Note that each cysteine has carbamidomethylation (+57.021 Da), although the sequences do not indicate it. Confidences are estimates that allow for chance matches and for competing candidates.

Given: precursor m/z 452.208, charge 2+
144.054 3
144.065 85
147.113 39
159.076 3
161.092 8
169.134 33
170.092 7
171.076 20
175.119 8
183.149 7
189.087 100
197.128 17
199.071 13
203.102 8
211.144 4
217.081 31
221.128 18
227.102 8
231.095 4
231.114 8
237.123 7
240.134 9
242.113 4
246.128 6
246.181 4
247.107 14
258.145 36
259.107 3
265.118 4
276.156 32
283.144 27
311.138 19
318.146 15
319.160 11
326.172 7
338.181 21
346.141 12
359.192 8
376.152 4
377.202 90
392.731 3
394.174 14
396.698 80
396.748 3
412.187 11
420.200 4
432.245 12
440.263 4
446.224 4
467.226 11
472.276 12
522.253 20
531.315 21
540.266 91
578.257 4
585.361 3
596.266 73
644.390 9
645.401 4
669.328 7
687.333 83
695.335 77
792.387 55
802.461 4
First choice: DTFYTEK
Posterior probability: 99%
Alternatives: -
Modifications: none; Calculated monoisotopic mass: 902.4022 Da; Share of listed intensity explained: 49%; Cleavages seen: 5 of 6; From protein: Aldo/keto reductase (B9G79_02005, A0A1Z3N4T8); Location: 241-247; Organism: Bdellovibrio bacteriovorus
Fragment annotation:
y1	147.113
y2	276.156
y3	377.202
y4	540.266
y5	687.333
b2	217.081
y2-18	258.145
y3-18	359.192
y4-18	522.253
y5-18	669.328
b2-18	199.071
b3-18	346.141
a2	189.087
TE-28 internal	203.102
TE internal	231.095
YT-28 internal	237.123
YT-18 internal	247.107
YT internal	265.118
FY-28 internal	283.144
FY internal	311.138
TFY-18 internal	394.174
TFY internal	412.187

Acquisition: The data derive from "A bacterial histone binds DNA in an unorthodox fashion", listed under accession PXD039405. Cleavage enzyme: trypsin. MS/MS fragmentation: HCD.